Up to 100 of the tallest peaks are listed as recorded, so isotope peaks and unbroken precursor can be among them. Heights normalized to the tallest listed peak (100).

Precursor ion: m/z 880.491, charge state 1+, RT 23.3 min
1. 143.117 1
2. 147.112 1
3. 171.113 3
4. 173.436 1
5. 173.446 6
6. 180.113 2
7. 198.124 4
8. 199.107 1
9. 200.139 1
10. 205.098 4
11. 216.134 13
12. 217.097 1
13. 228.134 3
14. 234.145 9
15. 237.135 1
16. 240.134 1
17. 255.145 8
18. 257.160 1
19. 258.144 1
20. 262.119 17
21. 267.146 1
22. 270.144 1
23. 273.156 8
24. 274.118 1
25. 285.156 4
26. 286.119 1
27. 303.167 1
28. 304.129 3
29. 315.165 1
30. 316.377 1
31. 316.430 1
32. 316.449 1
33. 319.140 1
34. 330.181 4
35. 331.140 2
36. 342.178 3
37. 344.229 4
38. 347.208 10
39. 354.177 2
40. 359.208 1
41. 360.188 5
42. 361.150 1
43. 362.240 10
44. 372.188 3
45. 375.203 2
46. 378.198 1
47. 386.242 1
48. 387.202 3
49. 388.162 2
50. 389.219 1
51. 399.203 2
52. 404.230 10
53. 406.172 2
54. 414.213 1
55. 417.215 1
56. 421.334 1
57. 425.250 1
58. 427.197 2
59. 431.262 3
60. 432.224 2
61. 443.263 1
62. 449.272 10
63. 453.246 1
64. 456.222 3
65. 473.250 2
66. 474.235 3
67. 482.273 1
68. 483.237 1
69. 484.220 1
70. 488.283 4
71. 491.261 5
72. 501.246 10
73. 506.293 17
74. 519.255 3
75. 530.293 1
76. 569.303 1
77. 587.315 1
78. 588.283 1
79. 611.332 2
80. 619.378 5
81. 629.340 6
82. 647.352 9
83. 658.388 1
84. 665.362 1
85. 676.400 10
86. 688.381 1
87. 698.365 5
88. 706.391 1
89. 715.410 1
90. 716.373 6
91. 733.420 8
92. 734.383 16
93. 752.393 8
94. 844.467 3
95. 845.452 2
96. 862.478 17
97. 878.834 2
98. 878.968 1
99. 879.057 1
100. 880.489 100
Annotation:
  880.489 precursor+
  862.478 precursor-H2O+
  506.293 y5+
  262.119 b3+
  734.383 b8+
  216.134 y2-H2O+
  676.400 y7+
  449.272 y4+
  362.240 y3+
  501.246 b6-H2O+
  404.230 a5+
  347.208 a4+
  647.352 b7+
  234.145 y2+
  255.145 internal GSK-H2O
  733.420 y8+
  273.156 internal GSK
  629.340 b7-H2O+
  716.373 b8-H2O+
  491.261 a6+
  619.378 y6+
  360.188 internal GSKS
  285.156 internal GGLG
  205.098 b2+
  488.283 y5-H2O+
  344.229 y3-H2O+
  519.255 b6+
  431.262 y4-H2O+
  228.134 internal GGL
  171.113 internal GL
  375.203 b4+
  432.224 b5+
  715.410 y8-H2O+
  658.388 y7-H2O+
  303.167 internal SKS
  414.213 b5-H2O+
  315.165 internal GLGS
  706.391 a8+
  386.242 internal LGSK
  143.117 internal GL-CO
  240.134 internal LGS-H2O
  147.112 y1+
  258.144 internal LGS
Assignment: FGGLGSKSK
Assignment confidence: 99%
Mods: none
Molecular formula: C39H65N11O12
Matched intensity: 77%
Bonds covered: 8 of 8
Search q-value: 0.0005
Protein's organism: Homo sapiens

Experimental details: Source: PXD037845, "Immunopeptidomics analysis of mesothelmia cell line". Species sampled: Homo sapiens. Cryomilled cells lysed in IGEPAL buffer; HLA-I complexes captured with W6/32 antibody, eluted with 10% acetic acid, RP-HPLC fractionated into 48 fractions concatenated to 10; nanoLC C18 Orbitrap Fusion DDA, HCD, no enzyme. Digestion protocol: none (no protease). These spectra were measured on Orbitrap Fusion.